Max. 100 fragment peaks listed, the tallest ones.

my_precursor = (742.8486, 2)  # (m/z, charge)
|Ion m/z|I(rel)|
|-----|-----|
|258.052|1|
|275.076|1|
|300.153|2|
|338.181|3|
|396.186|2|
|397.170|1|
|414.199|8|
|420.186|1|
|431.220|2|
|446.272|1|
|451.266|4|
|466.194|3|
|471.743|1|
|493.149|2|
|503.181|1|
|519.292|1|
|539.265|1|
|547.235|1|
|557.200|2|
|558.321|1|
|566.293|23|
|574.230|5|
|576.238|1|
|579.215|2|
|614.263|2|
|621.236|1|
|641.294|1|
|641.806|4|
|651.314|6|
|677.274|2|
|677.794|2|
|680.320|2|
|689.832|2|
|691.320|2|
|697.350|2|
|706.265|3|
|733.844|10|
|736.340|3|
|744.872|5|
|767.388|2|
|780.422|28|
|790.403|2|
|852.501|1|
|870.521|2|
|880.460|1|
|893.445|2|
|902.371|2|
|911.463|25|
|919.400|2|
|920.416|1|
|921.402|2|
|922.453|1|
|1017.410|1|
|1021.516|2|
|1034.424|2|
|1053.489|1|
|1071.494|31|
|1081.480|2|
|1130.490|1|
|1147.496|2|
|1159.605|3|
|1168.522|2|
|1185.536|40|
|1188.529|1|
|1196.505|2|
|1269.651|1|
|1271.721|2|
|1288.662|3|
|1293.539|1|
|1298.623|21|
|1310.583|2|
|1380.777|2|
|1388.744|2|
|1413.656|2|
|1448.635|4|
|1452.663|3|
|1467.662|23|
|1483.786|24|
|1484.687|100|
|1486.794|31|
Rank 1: ADLNC(cam)MK(hib)DLYR
Probability correct: 90%
Could also be: none in contention
Modifications: carbamidomethylation on C5 and hydroxyisobutyrylation on K7
Matched intensity: 65%
Bond coverage: 10 of 10
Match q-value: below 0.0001
Source protein: Beta-1,3-galactosyl-O-glycosyl-glycoprotein beta-1,6-N-acetylglucosaminyltransferase (Gcnt1, Q09324)
Position in protein: 195-205
Species: Mus musculus
Observed mass: 1483.683 Da
Residues the ladder does not order: none
Interpreted peaks: 338.18 = y2, 451.27 = y3, 566.29 = y4, 780.42 = y5, 911.46 = y6, 1071.49 = y7, 1185.54 = y8, 1298.62 = y9, 1413.66 = y10, 300.15 = b3, 414.20 = b4, 574.23 = b5, 919.40 = b7, 1034.42 = b8, 1147.50 = b9, 1310.58 = b10, 893.45 = y6-H2O, 1053.49 = y7-H2O, 1168.52 = y8-NH3, 641.29 = y9-NH3^2+, 396.19 = b4-H2O, 397.17 = b4-NH3, 557.20 = b5-NH3, 902.37 = b7-NH3, 1017.41 = b8-NH3, 1130.49 = b9-NH3, 1293.54 = b10-NH3, 733.84 = precursor-H2O^2+, 1484.69 = precursor, 621.24 = int(C(cam)MK(hib)D)

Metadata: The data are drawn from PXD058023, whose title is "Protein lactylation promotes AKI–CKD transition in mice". Organism: Mus musculus. Recorded for this sample: material: kidney. Protein digestion was performed with trypsin. Spectra were acquired on timsTOF Pro. Note that fragments of known charge are reported as if singly charged.